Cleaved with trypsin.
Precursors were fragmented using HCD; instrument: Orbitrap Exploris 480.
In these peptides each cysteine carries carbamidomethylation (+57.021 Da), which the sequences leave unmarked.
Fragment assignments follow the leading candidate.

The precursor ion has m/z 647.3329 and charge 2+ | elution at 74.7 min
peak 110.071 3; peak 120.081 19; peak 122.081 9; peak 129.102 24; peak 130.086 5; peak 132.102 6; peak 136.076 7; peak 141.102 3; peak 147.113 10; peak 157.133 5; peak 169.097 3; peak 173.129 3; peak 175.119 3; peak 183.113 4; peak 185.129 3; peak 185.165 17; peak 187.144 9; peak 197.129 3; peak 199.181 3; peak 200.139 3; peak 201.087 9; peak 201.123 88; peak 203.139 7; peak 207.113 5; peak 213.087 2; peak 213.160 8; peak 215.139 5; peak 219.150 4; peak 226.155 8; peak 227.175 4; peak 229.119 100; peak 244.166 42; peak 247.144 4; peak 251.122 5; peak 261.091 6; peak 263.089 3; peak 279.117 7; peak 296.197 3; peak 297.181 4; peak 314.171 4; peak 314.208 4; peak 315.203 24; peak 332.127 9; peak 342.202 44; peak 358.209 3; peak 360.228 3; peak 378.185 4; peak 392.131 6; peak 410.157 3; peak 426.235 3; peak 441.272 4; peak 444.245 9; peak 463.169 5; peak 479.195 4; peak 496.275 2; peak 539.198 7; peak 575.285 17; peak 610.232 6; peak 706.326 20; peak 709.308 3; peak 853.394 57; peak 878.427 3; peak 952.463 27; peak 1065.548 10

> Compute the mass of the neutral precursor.
M = (m/z − 1.00728) × 2 = 1292.651 Da.

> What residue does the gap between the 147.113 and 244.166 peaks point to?
Between the peaks lies a gap of 97.053, matching proline (P), for which the residue mass is 97.053.

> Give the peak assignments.
120.081 [immonium F]; 129.102 [y(1)-18]; 130.086 [y(1)-17]; 141.102 [int. AP-28]; 147.113 [y(1)]; 169.097 [int. AP]; 185.165 [int. LV-28]; 199.181 [int. LL-28]; 201.087 [int. EA]; 201.123 [a(2)]; 213.160 [int. LV]; 219.150 [int. VF-28]; 226.155 [y(2)-18]; 227.175 [int. LL]; 229.119 [b(2)]; 244.166 [y(2)]; 247.144 [int. VF]; 251.122 [int. FM-28]; 261.091 [int. ME]; 263.089 [int. MM]; 279.117 [int. FM]; 314.208 [a(3)]; 315.203 [y(3)]; 332.127 [int. MEA]; 342.202 [b(3)]; 360.228 [int. LVF]; 378.185 [int. VFM]; 392.131 [int. MME]; 410.157 [int. FMM]; 426.235 [y(4)-18]; 441.272 [b(4)]; 444.245 [y(4)]; 463.169 [int. MMEA]; 539.198 [int. FMME]; 575.285 [y(5)]; 706.326 [y(6)]; 853.394 [y(7)]; 952.463 [y(8)]; 1065.548 [y(9)]

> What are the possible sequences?
#1 DLLVFMMEAPK, 99%